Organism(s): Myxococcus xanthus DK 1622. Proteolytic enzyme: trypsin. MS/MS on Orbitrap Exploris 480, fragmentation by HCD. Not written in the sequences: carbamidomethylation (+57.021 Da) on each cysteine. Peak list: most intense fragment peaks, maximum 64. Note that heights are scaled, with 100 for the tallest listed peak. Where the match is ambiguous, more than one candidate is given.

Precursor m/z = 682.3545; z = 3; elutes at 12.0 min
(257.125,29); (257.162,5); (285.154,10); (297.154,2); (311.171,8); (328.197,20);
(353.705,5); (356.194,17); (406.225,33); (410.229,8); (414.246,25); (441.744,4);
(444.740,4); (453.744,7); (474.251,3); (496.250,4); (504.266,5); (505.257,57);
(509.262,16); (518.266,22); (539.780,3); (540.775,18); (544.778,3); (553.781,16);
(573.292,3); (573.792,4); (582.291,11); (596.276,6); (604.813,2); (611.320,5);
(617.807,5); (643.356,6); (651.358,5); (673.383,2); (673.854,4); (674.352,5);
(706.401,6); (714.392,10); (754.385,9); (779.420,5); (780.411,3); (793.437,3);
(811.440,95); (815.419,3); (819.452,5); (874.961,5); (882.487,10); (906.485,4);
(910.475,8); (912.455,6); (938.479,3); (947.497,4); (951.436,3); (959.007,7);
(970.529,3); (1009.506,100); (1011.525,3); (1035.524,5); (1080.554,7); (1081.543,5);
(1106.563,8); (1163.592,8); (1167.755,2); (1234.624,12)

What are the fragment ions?
y7 = 643.356, y8 = 714.392, y9 = 811.440, y9²⁺ = 406.225, y10 = 882.487, y10²⁺ = 441.744, y11 = 1011.525, y19²⁺ = 874.961, y20²⁺ = 910.475, y21²⁺ = 959.007, b4 = 297.154, b7 = 611.320, b9 = 779.420, b11 = 947.497, b11²⁺ = 474.251, b13 = 1163.592, b13²⁺ = 582.291, b14 = 1234.624, b14²⁺ = 617.807, b18²⁺ = 815.419, y9-H2O = 793.437, y12-H2O = 1080.554, y12-NH3 = 1081.543, y12-H2O²⁺ = 540.775, b12-NH3²⁺ = 509.262, b13-H2O²⁺ = 573.292, b13-NH3²⁺ = 573.792, internal-APAA = 311.171

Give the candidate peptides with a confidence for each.
GAPASARPAPASEAPAARPAAAS (confident, 99%)

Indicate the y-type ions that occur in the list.
y7, y8, y9, y10, y11, y19, y20 and y21.

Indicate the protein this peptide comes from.
General secretion pathway protein E, N-terminal domain protein (MXAN_4667, Q1D3E0), residues 184 to 206.

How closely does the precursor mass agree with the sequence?
From the calculated m/z, 682.3556, an error of -1.6 ppm follows.

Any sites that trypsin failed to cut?
Zero.